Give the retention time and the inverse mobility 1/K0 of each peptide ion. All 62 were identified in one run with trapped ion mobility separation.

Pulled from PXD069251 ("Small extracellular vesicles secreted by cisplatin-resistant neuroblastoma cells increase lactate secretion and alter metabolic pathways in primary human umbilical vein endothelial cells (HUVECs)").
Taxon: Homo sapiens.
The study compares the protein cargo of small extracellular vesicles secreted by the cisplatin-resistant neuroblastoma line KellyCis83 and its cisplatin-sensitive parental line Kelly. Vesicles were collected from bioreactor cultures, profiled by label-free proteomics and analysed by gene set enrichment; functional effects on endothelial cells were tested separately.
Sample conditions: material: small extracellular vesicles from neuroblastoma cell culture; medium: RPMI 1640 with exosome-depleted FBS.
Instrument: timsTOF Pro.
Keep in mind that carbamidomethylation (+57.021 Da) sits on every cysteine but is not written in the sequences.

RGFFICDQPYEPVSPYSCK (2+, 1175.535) RT 35.6 min; 1/K0 = 1.228
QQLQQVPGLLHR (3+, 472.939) RT 24.3 min; 1/K0 = 0.782
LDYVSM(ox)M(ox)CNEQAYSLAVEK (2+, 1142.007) RT 31.6 min; 1/K0 = 1.198
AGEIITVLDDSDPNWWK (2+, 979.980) RT 51.0 min; 1/K0 = 1.152
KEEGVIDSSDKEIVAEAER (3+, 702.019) RT 22.9 min; 1/K0 = 0.875
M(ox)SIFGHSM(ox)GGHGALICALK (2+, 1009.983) RT 27.0 min; 1/K0 = 1.175
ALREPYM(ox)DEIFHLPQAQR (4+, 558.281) RT 32.2 min; 1/K0 = 0.866
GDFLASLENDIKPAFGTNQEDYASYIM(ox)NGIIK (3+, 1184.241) RT 56.4 min; 1/K0 = 1.152
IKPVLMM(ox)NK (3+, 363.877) RT 14.3 min; 1/K0 = 0.722
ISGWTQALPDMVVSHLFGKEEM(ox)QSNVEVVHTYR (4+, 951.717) RT 48.5 min; 1/K0 = 1.112
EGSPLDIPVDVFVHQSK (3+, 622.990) RT 45.1 min; 1/K0 = 0.918
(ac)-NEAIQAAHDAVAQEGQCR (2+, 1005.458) RT 23.6 min; 1/K0 = 1.175
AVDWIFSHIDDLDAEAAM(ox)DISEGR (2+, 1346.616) RT 53.9 min; 1/K0 = 1.380
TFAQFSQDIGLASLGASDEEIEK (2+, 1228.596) RT 47.9 min; 1/K0 = 1.304
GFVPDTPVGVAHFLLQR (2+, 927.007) RT 49.7 min; 1/K0 = 1.243
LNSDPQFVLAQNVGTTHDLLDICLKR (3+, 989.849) RT 44.6 min; 1/K0 = 1.074
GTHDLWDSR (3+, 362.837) RT 16.3 min; 1/K0 = 0.705
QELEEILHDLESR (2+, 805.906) RT 44.9 min; 1/K0 = 1.082
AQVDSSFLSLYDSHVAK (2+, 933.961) RT 36.1 min; 1/K0 = 1.217
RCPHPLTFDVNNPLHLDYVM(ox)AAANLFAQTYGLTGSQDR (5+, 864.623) RT 56.2 min; 1/K0 = 0.999
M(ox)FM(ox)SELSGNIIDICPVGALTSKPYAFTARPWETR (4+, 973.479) RT 49.8 min; 1/K0 = 1.166
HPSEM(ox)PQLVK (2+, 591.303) RT 10.8 min; 1/K0 = 0.894
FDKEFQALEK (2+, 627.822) RT 21.4 min; 1/K0 = 0.949
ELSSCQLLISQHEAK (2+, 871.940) RT 23.1 min; 1/K0 = 1.153
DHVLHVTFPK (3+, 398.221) RT 22.0 min; 1/K0 = 0.776
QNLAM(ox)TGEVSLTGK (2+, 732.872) RT 23.4 min; 1/K0 = 0.998
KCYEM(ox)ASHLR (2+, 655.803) RT 9.0 min; 1/K0 = 0.948
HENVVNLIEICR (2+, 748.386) RT 31.8 min; 1/K0 = 1.001
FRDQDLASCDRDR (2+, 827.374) RT 11.2 min; 1/K0 = 1.040
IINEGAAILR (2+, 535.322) RT 27.5 min; 1/K0 = 0.874
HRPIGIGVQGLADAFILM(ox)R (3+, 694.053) RT 43.0 min; 1/K0 = 0.898
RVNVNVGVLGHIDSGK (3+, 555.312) RT 24.8 min; 1/K0 = 0.860
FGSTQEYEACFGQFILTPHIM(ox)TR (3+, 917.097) RT 46.6 min; 1/K0 = 1.091
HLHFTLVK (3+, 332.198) RT 17.8 min; 1/K0 = 0.719
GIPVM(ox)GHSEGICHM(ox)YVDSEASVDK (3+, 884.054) RT 21.2 min; 1/K0 = 0.980
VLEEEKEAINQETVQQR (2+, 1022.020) RT 20.7 min; 1/K0 = 1.187
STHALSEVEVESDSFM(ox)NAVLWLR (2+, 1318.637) RT 49.8 min; 1/K0 = 1.353
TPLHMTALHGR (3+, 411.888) RT 12.9 min; 1/K0 = 0.736
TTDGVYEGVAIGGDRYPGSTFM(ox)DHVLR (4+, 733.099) RT 34.2 min; 1/K0 = 0.967
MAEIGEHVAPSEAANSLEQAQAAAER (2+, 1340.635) RT 32.0 min; 1/K0 = 1.373
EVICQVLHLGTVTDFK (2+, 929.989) RT 42.3 min; 1/K0 = 1.164
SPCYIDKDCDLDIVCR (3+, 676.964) RT 29.6 min; 1/K0 = 0.852
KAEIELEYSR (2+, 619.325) RT 18.3 min; 1/K0 = 0.930
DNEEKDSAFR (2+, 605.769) RT 10.0 min; 1/K0 = 0.920
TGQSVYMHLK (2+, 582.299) RT 15.4 min; 1/K0 = 0.921
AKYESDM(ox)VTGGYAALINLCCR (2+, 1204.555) RT 37.1 min; 1/K0 = 1.261
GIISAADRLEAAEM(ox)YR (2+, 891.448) RT 31.1 min; 1/K0 = 1.164
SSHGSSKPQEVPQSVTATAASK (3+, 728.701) RT 11.9 min; 1/K0 = 0.895
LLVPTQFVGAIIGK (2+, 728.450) RT 54.3 min; 1/K0 = 1.012
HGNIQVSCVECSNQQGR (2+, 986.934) RT 12.9 min; 1/K0 = 1.127
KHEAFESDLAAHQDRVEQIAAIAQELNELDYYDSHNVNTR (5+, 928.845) RT 44.0 min; 1/K0 = 1.093
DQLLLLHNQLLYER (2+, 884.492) RT 40.9 min; 1/K0 = 1.165
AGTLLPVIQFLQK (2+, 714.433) RT 54.0 min; 1/K0 = 0.996
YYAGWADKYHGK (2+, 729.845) RT 14.7 min; 1/K0 = 1.025
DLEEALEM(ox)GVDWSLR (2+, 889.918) RT 54.0 min; 1/K0 = 1.091
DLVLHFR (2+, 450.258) RT 28.3 min; 1/K0 = 0.813
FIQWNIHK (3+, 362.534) RT 24.4 min; 1/K0 = 0.688
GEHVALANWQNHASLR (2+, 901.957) RT 21.3 min; 1/K0 = 1.159
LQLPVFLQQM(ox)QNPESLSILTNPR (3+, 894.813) RT 53.6 min; 1/K0 = 1.091
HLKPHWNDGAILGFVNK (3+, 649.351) RT 29.7 min; 1/K0 = 0.906
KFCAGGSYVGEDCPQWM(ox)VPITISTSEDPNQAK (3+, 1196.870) RT 40.2 min; 1/K0 = 1.082
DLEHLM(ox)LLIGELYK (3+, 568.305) RT 54.7 min; 1/K0 = 0.847